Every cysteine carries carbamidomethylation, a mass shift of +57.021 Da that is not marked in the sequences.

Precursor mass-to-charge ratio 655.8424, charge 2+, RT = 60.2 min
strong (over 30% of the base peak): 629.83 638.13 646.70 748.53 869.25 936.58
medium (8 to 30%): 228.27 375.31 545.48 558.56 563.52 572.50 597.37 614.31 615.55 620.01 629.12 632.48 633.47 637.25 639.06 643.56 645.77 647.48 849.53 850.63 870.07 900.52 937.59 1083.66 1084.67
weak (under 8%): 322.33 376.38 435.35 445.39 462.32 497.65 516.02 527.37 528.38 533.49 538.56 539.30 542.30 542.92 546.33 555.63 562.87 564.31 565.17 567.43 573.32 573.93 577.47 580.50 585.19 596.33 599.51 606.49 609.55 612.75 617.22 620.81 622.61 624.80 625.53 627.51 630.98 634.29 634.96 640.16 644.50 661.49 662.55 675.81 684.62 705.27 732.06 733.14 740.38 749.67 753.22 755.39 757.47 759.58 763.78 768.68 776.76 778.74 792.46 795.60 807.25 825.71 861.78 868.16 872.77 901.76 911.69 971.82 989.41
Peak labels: b2 = 228.27; y2 = 322.33; b3 = 375.31; b3 M+1 = 376.38; y3 = 435.35; b4-17 = 445.39; b4 = 462.32; b5 = 563.52; b6-18 = 632.48; b6-17 = 633.47; parent-18^2+ = 646.70; y5 = 661.49; y5 M+1 = 662.55; y6 = 748.53; y6 M+1 = 749.67; y7 = 849.53; y7 M+1 = 850.63; y8 = 936.58; y8 M+1 = 937.59; y9 = 1083.66; y9 M+1 = 1084.67
Interpretation: LNFSTSPEIFR (confidence 99%)
PTMs: none
Elemental formula: C60H91N15O18
Monoisotopic mass: 1309.6667 Da
Precursor error: +2.7 ppm
Intensity explained: 29%
Cleavages seen: 7 of 10
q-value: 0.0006
Precursor neutral mass: 1309.670 Da

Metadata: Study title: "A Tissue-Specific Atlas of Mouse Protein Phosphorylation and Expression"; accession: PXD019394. This one is from Mus musculus. Sample conditions: run type: fraction series; material: brain; extract: whole proteome, in-gel tryptic digest; fraction: 7. Protease: trypsin. Instrument and fragmentation method: LTQ Orbitrap, CID. Fragment tolerance: 0.5 m/z.